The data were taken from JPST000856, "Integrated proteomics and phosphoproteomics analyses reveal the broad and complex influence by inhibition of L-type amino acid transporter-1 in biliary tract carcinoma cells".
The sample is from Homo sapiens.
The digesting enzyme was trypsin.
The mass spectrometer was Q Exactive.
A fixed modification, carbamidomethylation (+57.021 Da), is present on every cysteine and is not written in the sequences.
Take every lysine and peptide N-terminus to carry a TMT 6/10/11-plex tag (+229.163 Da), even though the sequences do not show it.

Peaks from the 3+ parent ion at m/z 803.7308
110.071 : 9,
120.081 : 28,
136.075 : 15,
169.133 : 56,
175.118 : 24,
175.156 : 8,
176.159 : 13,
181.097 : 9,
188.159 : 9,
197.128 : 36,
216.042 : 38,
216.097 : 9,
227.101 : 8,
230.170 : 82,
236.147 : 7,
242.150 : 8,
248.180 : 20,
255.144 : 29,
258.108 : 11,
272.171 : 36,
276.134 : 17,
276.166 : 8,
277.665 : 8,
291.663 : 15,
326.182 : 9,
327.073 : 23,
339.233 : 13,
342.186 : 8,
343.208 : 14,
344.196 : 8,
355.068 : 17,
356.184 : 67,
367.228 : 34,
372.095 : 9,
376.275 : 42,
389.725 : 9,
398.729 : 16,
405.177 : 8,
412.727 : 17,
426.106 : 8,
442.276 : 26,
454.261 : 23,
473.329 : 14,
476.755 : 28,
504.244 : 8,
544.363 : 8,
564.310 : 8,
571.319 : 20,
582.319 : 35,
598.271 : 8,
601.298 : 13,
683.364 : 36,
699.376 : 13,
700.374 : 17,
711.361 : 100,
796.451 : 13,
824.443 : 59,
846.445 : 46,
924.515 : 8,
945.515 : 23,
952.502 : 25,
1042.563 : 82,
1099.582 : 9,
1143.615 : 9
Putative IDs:
  HSQELQY[Phospho]ATPVFQEVAPR - fairly high, 95%
Modifications: phosphorylation on Y7; Molecular formula: C102[13C]4H163N27[15N]O34P; Theoretical neutral mass: 2408.1729 Da; Matched intensity: 81%; Bonds covered: 17 of 17; Observed mass: 2408.171 Da; Stretches of unproven order: none
Peak annotations: 711.36 b4; 1042.56 y9; 230.17 cleaved tag; 356.18 b4++; 824.44 b5; 169.13 internal-PV-CO; 846.45 y7; 216.04 imm. Y(ph); 272.17 y2; 197.13 internal-PV; 683.36 a4; 582.32 b3; 367.23 b1; 255.14 y2-NH3; 120.08 imm. F; 476.76 b6++; 442.28 y4; 952.50 b6; 175.12 y1; 945.52 y8; 454.26 b2; 571.32 y5; 276.13 internal-FQ; 412.73 b5++; 291.66 b3++; 136.08 imm. Y; 343.21 y3; 796.45 a5; 699.38 y6; 339.23 a1; 601.30 internal-PVFQE; 258.11 internal-QE; 110.07 imm. H; 326.18 y3-NH3; 216.10 internal-SQ; 372.10 internal-QY[Phospho]; 1143.62 y10; 598.27 b7++; 344.20 internal-PVF; 564.31 b3-H2O; 504.24 internal-VFQE; 405.18 internal-FQE; 242.15 internal-LQ